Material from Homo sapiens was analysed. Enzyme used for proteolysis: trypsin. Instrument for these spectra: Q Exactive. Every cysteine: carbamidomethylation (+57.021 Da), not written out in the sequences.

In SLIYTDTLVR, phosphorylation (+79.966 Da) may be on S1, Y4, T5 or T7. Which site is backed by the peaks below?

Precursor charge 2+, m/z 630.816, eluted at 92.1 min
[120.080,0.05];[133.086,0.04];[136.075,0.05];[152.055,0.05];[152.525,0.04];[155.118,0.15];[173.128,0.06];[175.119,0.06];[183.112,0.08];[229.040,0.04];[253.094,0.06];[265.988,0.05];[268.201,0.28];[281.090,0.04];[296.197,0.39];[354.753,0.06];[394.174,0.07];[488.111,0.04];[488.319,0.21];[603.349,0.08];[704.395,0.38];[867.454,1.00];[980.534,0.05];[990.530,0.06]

S1 fits b3 at 394.174, y7 at 867.454 and y8 at 980.534; the alternative, Y4, fails to. A modification at S1 accounts for b3 at 394.174, y6 at 704.395 and y7 at 867.454, whereas one at T5 does not. The observation of y4 at 488.319, y6 at 704.395 and y7 at 867.454 is consistent with S1 and inconsistent with T7. Modification site S1, peptide S[Phospho]LIYTDTLVR.

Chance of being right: 99%
Labelled peaks:
136.075  imm(Y)
175.119  y1
183.112  b2-H3PO4
253.094  a2
281.090  b2
296.197  b3-H3PO4
394.174  b3
488.319  y4
603.349  y5
704.395  y6
867.454  y7
980.534  y8